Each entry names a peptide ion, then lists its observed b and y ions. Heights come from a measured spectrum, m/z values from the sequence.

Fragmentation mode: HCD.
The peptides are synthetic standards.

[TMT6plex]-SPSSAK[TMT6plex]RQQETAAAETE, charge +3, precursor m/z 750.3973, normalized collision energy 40
148.060, Intensität 75 [y1]
249.108, Intensität 100 [y2]
317.202, Intensität 58 [b1]
508.811, Intensität 15 [b6^2+]
588.319, Intensität 9 [b4]
659.356, Intensität 7 [b5]
779.441, Intensität 26 [b10^2+]
829.965, Intensität 21 [b11^2+]
865.484, Intensität 40 [b12^2+]
901.002, Intensität 40 [b13^2+]
936.521, Intensität 26 [b14^2+]
1001.042, Intensität 17 [b15^2+]

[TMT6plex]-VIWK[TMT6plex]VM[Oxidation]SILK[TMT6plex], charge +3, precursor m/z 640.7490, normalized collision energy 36
329.239, Intensität 100 [b1]
376.276, Intensität 79 [y1]
442.323, Intensität 61 [b2]
489.360, Intensität 60 [y2]
493.334, Intensität 78 [b4^2+]
542.868, Intensität 68 [b5^2+]
602.444, Intensität 33 [y3]
616.385, Intensität 20 [b6^2+]
628.402, Intensität 45 [b3]
646.922, Intensität 21 [y7^2+]
689.476, Intensität 53 [y4]
716.444, Intensität 18 [b8^2+]
739.962, Intensität 21 [y8^2+]
772.986, Intensität 11 [b9^2+]
796.504, Intensität 42 [y9^2+]
836.511, Intensität 13 [y5]
935.580, Intensität 12 [y6]
1084.728, Intensität 8 [b5]

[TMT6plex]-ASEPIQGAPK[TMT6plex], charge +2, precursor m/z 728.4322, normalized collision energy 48
301.207, Intensität 43 [b1]
376.276, Intensität 19 [y1]
388.239, Intensität 40 [b2]
473.328, Intensität 100 [y2]
517.282, Intensität 61 [b3]
544.366, Intensität 9 [y3]
601.387, Intensität 17 [y4]
614.335, Intensität 19 [b4]
727.419, Intensität 13 [b5]
729.446, Intensität 8 [y5]
855.477, Intensität 8 [b6]
912.499, Intensität 12 [b7]
939.582, Intensität 5 [y7]
983.536, Intensität 4 [b8]